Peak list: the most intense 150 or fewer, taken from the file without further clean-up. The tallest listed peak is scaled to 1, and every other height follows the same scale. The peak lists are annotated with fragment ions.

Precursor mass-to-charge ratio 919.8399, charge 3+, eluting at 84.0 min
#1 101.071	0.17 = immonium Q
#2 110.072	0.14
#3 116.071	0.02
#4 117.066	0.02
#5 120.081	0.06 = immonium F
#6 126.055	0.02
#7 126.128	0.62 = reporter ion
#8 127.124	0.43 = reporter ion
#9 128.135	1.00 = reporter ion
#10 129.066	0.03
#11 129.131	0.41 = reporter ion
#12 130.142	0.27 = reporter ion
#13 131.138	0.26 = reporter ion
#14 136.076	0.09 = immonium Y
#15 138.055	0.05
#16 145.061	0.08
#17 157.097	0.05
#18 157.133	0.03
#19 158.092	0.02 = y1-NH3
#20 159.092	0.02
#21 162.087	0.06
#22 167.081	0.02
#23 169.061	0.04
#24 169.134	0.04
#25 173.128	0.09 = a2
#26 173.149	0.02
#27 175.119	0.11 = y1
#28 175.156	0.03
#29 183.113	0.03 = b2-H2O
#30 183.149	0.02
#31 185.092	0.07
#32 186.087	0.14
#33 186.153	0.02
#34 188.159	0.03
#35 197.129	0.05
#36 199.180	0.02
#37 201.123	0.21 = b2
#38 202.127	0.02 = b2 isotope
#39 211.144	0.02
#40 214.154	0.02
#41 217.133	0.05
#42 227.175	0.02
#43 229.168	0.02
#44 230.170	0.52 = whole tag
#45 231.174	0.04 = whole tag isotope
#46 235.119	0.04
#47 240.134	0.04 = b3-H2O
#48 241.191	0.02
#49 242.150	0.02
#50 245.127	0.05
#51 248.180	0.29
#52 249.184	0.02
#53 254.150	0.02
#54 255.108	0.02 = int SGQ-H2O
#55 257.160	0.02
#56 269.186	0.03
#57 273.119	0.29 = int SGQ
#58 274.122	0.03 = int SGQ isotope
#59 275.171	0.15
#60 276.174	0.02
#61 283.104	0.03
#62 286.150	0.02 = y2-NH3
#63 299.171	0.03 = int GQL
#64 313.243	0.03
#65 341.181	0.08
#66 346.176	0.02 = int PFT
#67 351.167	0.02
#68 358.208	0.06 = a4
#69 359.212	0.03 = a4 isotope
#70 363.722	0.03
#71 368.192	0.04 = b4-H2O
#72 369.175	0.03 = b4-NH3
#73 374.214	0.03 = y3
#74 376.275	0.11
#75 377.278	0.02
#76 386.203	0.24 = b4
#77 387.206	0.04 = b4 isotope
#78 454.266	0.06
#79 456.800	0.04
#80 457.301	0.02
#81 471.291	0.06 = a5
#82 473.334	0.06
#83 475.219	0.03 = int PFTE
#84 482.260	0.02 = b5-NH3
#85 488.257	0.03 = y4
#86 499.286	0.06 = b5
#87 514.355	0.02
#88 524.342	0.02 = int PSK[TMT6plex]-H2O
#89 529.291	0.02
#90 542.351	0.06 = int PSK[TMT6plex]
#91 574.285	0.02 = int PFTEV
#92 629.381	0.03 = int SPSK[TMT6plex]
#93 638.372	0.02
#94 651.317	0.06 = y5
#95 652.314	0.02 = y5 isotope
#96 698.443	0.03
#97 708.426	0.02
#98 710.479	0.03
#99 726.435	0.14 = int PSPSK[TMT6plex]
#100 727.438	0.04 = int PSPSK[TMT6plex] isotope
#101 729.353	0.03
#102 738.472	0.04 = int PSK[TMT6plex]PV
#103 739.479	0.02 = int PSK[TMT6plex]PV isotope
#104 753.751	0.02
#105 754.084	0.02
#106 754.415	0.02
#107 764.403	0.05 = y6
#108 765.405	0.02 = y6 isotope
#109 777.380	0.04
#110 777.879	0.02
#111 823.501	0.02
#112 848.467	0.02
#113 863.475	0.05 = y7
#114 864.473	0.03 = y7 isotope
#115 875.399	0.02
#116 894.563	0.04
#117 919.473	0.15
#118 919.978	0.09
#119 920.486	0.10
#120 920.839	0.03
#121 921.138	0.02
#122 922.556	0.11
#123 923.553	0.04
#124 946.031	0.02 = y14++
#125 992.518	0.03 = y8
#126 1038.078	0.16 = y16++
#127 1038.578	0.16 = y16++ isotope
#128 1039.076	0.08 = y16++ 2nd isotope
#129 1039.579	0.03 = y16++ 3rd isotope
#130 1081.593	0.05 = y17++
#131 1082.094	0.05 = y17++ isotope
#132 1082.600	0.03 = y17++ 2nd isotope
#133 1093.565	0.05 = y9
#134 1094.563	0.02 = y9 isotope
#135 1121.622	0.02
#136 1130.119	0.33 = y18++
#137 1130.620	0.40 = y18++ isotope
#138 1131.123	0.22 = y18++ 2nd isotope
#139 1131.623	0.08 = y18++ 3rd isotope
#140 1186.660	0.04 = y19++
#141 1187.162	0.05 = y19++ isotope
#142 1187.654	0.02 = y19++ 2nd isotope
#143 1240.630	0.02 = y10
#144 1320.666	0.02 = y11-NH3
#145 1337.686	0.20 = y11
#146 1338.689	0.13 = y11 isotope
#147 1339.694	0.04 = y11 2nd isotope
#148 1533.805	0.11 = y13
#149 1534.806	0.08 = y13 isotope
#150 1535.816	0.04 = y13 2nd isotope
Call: LSGQLPSPSK[TMT6plex]PVPFTEVLYNAQR
Match confidence: 0.99
Chemical formula: C123[13C]4H202N31[15N]O36; Monoisotopic mass: 2756.5064 Da; Intensity explained: 72%; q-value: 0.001; Protein match: Protein HP-20 homolog (Q2KIT0); Position in protein: 75-97; Protein's organism: Bos taurus

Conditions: Material from Bos taurus was analysed. Enzyme used for proteolysis: trypsin. These spectra were measured on Q Exactive.